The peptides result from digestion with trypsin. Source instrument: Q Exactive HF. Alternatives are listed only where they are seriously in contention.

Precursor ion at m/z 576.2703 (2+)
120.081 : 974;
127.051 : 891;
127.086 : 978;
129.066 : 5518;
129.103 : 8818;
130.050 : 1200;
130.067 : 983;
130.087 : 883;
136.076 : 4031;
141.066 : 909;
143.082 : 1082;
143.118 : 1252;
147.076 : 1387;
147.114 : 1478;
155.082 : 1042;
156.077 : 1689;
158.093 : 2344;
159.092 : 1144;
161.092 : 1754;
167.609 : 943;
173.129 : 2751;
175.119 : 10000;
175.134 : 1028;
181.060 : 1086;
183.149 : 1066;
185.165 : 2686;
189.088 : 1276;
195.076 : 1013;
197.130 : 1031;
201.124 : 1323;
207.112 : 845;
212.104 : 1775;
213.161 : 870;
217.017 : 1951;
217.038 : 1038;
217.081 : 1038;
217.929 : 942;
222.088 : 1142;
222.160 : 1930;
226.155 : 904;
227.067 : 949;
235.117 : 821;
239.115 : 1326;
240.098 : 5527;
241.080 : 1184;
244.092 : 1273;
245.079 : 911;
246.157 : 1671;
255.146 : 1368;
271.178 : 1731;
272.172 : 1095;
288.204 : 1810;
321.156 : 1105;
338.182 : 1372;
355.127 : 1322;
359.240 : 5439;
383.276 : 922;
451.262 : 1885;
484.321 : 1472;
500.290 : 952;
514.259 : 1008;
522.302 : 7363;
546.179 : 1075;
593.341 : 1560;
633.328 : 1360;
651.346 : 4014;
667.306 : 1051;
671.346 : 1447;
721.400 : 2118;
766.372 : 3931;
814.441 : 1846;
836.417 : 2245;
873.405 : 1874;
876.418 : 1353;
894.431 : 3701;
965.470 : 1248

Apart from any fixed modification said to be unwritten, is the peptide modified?
No, there is none to report.

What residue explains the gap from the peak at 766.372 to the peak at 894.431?
The residue mass of glutamine (Q) is 128.059, which matches the gap of 128.059.

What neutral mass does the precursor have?
1150.526 Da, obtained as 2 × (m/z − 1.00728).

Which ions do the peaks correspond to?
ion	m/z
Imm-Y	136.076
y1-NH3+	158.093
y1+	175.119
b2-H2O+	240.098
b2-NH3+	241.080
y2-NH3+	271.178
y2+	288.204
y3+	359.240
y4+	522.302
y5+	651.346
y6+	766.372
y7-H2O+	876.418
y7+	894.431

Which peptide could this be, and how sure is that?
EQQDEYAIR
Confidence: 99%
Runners-up: none close

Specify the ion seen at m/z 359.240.
You are looking at y3+ at m/z 359.240, which corresponds to the last 3 residues (AIR), charge 1+.

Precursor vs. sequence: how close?
Calc. m/z 576.2700, error +0.5 ppm.

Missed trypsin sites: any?
The peptide contains none.